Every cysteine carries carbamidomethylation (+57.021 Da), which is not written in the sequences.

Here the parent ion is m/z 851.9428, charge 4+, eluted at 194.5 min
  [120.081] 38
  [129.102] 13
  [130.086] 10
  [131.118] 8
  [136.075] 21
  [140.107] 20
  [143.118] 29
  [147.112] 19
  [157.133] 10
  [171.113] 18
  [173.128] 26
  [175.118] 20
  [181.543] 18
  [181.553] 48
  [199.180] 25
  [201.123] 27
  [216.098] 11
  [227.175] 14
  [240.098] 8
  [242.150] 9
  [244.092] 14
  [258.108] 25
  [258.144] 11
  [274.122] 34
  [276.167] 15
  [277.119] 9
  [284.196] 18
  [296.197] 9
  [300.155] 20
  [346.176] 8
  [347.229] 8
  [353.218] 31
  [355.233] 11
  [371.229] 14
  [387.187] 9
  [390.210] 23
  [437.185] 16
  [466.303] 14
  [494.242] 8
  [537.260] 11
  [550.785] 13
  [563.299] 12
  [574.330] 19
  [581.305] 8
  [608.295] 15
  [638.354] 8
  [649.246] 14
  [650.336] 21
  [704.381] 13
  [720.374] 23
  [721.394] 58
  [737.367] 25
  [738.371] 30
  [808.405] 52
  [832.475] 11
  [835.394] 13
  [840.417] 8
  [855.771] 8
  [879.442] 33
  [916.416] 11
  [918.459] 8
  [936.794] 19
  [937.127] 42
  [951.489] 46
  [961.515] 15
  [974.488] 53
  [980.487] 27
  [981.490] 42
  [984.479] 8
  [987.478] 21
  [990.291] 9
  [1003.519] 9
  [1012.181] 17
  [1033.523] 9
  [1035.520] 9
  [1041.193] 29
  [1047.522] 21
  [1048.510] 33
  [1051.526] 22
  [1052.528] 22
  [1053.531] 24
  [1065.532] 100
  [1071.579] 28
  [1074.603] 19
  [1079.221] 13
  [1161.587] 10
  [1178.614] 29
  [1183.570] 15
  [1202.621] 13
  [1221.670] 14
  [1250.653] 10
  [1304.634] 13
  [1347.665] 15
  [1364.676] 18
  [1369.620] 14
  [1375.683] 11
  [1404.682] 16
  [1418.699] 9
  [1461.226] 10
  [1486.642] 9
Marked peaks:
- y1 +K, 147.112
- y3 +TV, 347.229
- y6 +LED, 704.381
- y7 +K, 832.475
- y8 +E, 961.515
- y9 +L, 1074.603
- y10 +F, 1221.670
- y18^2+, 1003.519
- y24^2+, 1404.682
- y24^3+, 936.794
- y25^2+ +L, 1461.226
- y25^3+, 974.488
- y26^3+ +I, 1012.181
- y27^3+ +S, 1041.193
- b2 +GI, 171.113
- b3 +I, 284.196
- b4 +S, 371.229
- y1-H2O, 129.102
- y1-NH3, 130.086
- b4-H2O, 353.218
- b5-H2O, 466.303
- a2, 143.118
- internal GEA-H2O, 240.098
- internal GEA, 258.108
- immonium F, 120.081
- y24^3+ isotope, 937.127
Suggested sequence: GIISILDEECLRPGEATDLTFLEKLEDTVK (90%)
Elemental formula: C149H246N36O52S
Monoisotopic mass: 3403.7433 Da
Error: -0.3 ppm
Cleavages seen: 13 of 29
Species: Homo sapiens
Neutral mass: 3403.742 Da
Order not shown by the fragments: G1-I2, D7-R12, P13-T20, L25-D27, T28-V29
Probable second peptide in the scan: LCYVALDFEQEMATAASSSSLEK (3+, m/z 850.73): b2 274.122, b3 437.185, y5 563.299, y6 650.336, b6 720.374, y7 737.367, y8 808.405, y9 879.442, y10 980.487, y11 1051.526

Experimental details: The study's record names Escherichia coli and Homo sapiens. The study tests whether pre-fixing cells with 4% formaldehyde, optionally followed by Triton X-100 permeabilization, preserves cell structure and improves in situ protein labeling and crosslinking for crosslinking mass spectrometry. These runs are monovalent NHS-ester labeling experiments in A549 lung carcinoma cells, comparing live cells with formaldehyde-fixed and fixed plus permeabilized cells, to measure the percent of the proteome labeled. The sample: strain: A549; material: cells; treatment: no fixation; dose: 1 mM labeling reagent; time: 30 min labeling; medium: Ham's F-12K with 10% FBS. Protease used: trypsin. Fragment spectra were generated by HCD and measured on Orbitrap Eclipse.